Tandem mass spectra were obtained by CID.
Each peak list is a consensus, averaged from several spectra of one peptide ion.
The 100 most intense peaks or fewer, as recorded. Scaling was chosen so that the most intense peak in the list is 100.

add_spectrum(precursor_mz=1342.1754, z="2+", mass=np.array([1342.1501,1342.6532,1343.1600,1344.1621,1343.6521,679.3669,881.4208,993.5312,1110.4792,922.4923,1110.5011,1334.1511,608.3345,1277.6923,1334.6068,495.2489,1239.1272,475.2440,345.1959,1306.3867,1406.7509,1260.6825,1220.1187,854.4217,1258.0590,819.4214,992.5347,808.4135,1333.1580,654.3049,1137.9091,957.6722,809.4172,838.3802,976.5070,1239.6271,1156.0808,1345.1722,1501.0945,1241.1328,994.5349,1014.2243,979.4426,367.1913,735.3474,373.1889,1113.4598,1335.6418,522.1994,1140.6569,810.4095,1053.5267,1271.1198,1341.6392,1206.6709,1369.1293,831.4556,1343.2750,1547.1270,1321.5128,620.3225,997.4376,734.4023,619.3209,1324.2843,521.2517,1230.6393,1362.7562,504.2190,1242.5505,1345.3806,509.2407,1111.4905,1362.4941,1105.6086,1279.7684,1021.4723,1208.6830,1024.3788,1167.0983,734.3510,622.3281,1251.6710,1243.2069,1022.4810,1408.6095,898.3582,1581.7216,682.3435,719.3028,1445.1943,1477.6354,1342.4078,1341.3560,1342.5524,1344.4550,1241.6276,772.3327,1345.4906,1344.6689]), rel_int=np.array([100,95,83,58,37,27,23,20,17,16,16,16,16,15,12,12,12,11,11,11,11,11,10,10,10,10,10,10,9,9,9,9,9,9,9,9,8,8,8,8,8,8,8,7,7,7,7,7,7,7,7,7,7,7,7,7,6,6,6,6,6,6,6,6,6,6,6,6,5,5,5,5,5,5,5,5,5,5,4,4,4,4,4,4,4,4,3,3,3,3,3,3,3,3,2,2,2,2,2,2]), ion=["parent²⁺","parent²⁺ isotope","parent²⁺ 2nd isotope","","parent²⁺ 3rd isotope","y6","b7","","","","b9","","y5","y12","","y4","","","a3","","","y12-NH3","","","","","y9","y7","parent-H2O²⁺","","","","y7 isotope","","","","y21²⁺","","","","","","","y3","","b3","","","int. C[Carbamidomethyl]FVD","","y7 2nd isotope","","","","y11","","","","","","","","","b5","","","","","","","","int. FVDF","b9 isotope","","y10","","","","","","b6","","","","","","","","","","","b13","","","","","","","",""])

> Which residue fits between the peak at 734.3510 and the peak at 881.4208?
The residue mass of phenylalanine (F) is 147.0684, which matches the gap of 147.0698.

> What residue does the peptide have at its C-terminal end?
Lysine, symbol K.

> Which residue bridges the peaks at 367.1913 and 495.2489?
It works out to 128.0576, which fits glutamine (Q) (residue mass 128.0586).

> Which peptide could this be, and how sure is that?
{"VLC[Carbamidomethyl]FVDFDNPAQATIALEALQGYK": "99%"}

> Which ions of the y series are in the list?
y3, y4, y5, y6, y7, y9, y10, y11, y12 and y21.